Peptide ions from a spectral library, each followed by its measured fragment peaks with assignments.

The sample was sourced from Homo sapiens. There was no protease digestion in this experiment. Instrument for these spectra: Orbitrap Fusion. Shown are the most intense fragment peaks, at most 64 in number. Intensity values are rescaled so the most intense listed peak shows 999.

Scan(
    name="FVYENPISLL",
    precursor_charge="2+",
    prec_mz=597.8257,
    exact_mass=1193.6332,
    mz_values=[120.081,132.102,136.076,173.129,173.440,183.150,201.123,211.144,219.149,244.093,245.187,247.145,263.139,265.119,280.166,292.129,293.114,298.177,299.139,308.161,316.166,325.187,330.182,332.218,344.197,358.213,362.135,365.186,377.183,379.162,389.147,390.132,392.183,394.209,407.157,410.208,411.261,412.221,427.235,429.250,445.208,473.203,504.211,506.226,511.257,523.252,534.219,539.250,542.355,554.222,589.298,608.273,625.300,635.283,636.264,653.293,669.290,686.316,704.323,721.349,733.320,750.347,846.403,932.455],
    intensity_values=[445,339,250,746,57,260,424,91,748,78,316,393,102,87,436,53,328,259,81,50,50,104,51,50,50,54,49,55,42,60,60,41,63,129,735,228,49,61,55,62,41,44,110,119,77,69,43,210,79,80,106,259,125,43,167,999,56,77,96,97,136,288,72,68],
    ann=["immonium F","y1","immonium Y","int. IS-CO","","int. PI-CO","int. IS","int. PI","a2","int. EN","y2","b2","int. VY","int. YE-CO","int. PIS-H2O","","int. YE","int. PIS","","","","int. NPI","","y3","","","","","","","int. YEN-H2O","","int. VYE","","int. YEN","b3","int. PISL","int. NPIS","","","","","int. YENP","int. VYEN","a4","","","b4","y5","","","","a5","b5-H2O","b5-NH3","b5","","","","","b6-NH3","b6","b7-NH3","b8-H2O"]
)
Probability correct: 0.99

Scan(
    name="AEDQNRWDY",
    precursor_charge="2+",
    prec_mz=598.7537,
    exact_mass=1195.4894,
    mz_values=[102.055,129.102,130.065,133.061,136.076,155.082,159.092,165.055,173.092,173.443,182.081,201.087,226.119,227.067,244.093,245.077,251.103,254.125,262.071,285.088,297.108,302.115,316.113,339.203,354.214,382.185,458.216,467.298,485.309,514.238,572.260,590.269,622.264,625.269,639.289,666.265,683.290,686.323,697.290,700.319,701.309,714.316,718.329,736.307,743.356,753.333,798.320,815.344,833.356,863.384,864.365,872.403,881.393,900.397,926.380,943.435,944.389,978.404,979.393,996.418,998.400,1015.425,1107.451,1125.455],
    intensity_values=[139,41,74,30,140,146,78,93,473,53,163,246,29,54,51,27,27,26,29,34,80,31,52,27,31,29,27,42,88,65,88,36,28,30,108,35,118,40,51,174,39,220,40,40,29,397,46,466,121,57,229,119,405,48,73,38,48,34,92,999,55,237,71,60],
    ann=["immonium E","","","","immonium Y","","immonium W","","a2","","y1","b2","","int. ED-H2O","int. DQ","int. ED","","","","","y2","int. WD","b3","","","","int. RWD","","","int. DQNR","int. NRWD","","y4-NH3","","y4","","","a6","b6-NH3","","","b6","","y5-NH3","","y5","","","","y6-H2O","y6-NH3","a7","y6","b7","","","","y7-H2O","y7-NH3","y7","b8-NH3","b8","y8-H2O","y8"]
)
Probability correct: 0.99

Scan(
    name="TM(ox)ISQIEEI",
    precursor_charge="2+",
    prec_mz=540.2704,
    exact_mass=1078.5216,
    mz_values=[101.070,102.055,120.081,129.066,129.102,132.102,136.076,157.097,173.445,185.093,188.072,195.077,197.129,201.123,207.113,214.054,215.140,216.098,225.124,231.098,241.083,243.134,249.091,259.093,261.128,261.144,298.176,308.161,311.173,318.053,318.075,323.169,329.182,354.168,362.175,372.176,423.466,431.198,446.172,448.224,449.206,466.233,476.219,542.229,559.255,560.241,560.296,577.267,608.344,626.294,626.351,632.353,655.315,662.355,672.341,673.325,690.350,699.348,835.430,851.415,879.538,883.451,883.556,966.445],
    intensity_values=[50,531,59,94,132,683,58,43,139,59,37,35,658,57,42,245,43,145,60,46,326,999,918,184,69,42,39,41,52,39,46,60,206,118,509,69,49,225,58,60,234,39,56,42,522,38,73,676,49,43,172,37,49,48,87,51,309,191,62,78,49,65,76,144],
    ann=["immonium Q","immonium E","","","","y1","","","","b2-CH4SO","","","","int. IS","","","","int. SQ","","int. EE-CO","int. EE-H2O","y2-H2O","b2","int. EE","int. M(ox)I","y2","b3-CH4SO","","int. ISQ-H2O","","","","int. ISQ","","b3","y3-H2O","","b4-H2O","","","b4","","int. M(ox)ISQ","","b5-H2O","b5-NH3","","b5","","","b6-CH4SO","","","a6","b6-H2O","b6-NH3","b6","","","","","","",""]
)
Probability correct: 0.99

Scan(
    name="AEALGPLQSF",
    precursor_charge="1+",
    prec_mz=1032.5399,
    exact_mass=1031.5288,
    mz_values=[155.082,166.086,173.092,173.443,183.150,198.087,201.087,211.144,216.098,228.171,240.171,242.150,250.155,258.108,268.166,272.124,285.192,296.161,311.209,329.146,332.161,339.203,340.187,346.140,351.203,353.184,353.255,363.167,364.151,368.230,379.199,381.178,381.249,396.225,397.209,408.224,414.236,424.292,426.236,438.234,442.231,450.235,452.287,453.271,466.231,468.246,483.256,492.283,494.263,509.310,510.293,535.325,539.284,573.305,574.288,581.330,591.315,613.302,624.373,630.327,631.311,634.357,648.335,652.367],
    intensity_values=[433,265,81,254,491,63,415,376,148,145,180,250,96,102,614,641,296,73,122,163,74,999,192,137,64,106,179,500,127,72,115,300,105,600,119,80,72,118,213,76,89,115,81,89,73,68,175,67,92,81,140,84,156,120,197,69,491,105,116,93,111,100,296,131],
    ann=["","y1","a2","","","","b2","","","","","int. ALG","","","int. LGP","b3","","","","","","int. PLQ","","","","","","y3-H2O","","","","y3","int. LGPL","int. GPLQ","","","a5","","int. PLQS","","b5","","","","","","","","y4","","","","b6","y5-H2O","y5-NH3","","y5","","a7","y6-H2O","y6-NH3","b7-H2O","y6","b7"]
)
Probability correct: 0.99

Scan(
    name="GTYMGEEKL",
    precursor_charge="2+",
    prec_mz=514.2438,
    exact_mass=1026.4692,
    mz_values=[102.055,104.053,113.071,129.102,131.081,132.102,136.076,141.066,147.113,159.077,159.113,173.092,173.438,173.448,186.124,187.072,189.069,195.077,213.087,215.081,219.113,235.119,237.124,240.134,242.151,243.171,258.145,260.197,267.116,276.134,295.112,304.130,315.539,315.563,316.115,318.112,322.140,371.230,387.188,389.240,420.099,423.231,426.201,447.154,466.267,486.287,557.297,575.254,575.304,593.264,597.411,629.329,678.328,702.312,706.347,756.324,756.451,796.395,814.447,840.500,841.391,869.408,876.475,876.579],
    intensity_values=[37,28,90,515,127,41,999,46,28,111,38,43,61,44,30,109,30,60,73,43,210,23,48,328,24,32,71,216,172,25,31,255,26,24,98,97,28,61,23,117,27,27,28,94,24,226,26,47,576,27,79,197,24,23,430,24,25,29,116,23,43,222,29,31],
    ann=["immonium E","immonium M","","","a2","y1","immonium Y","b2-H2O","","b2","","","","","","int. GE","int. MG","","","","","","","int. EK-H2O","","y2-NH3","int. EK","y2","int. YM-CO","","int. YM","b3-H2O","","","int. GEE","int. MGE","b3","y3-H2O","int. EEK","y3","","","y7-H2O^2","int. MGEE","","","y5-H2O","","y5","","","","","","y6","","","","","","","y7","",""]
)
Probability correct: 0.99